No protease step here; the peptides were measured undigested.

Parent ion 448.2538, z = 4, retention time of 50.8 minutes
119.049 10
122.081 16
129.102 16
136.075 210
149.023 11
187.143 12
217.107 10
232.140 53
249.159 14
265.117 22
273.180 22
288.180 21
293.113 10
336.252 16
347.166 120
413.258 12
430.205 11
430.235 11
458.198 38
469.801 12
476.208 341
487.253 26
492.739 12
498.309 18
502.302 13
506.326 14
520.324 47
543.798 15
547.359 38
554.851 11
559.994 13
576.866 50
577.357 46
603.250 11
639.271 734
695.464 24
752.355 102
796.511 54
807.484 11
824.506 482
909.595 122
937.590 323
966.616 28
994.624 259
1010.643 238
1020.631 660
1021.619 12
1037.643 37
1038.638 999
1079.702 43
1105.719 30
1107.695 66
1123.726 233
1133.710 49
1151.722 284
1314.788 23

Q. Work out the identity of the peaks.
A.
mz,ion
232.140,y2+ +RG
347.166,y3+ +D
476.208,y4+ +E
639.271,y5+ +Y
752.355,y6+ +I
695.464,b6+
824.506,b7+ +E
937.590,b8+ +I
1038.638,b9+ +T
1151.722,b10+ +I
1314.788,b11+ +Y
458.198,y4-H2O+
807.484,b7-NH3+
1020.631,b9-H2O+
1021.619,b9-NH3+
1133.710,b10-H2O+
796.511,a7+
909.595,a8+
1010.643,a9+
1123.726,a10+
265.117,int(YE-CO)
293.113,int(YE)
136.075,immonium Y

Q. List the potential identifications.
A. RGLRVIEITIYEDRG
Estimated confidence: 99%
Close rivals: none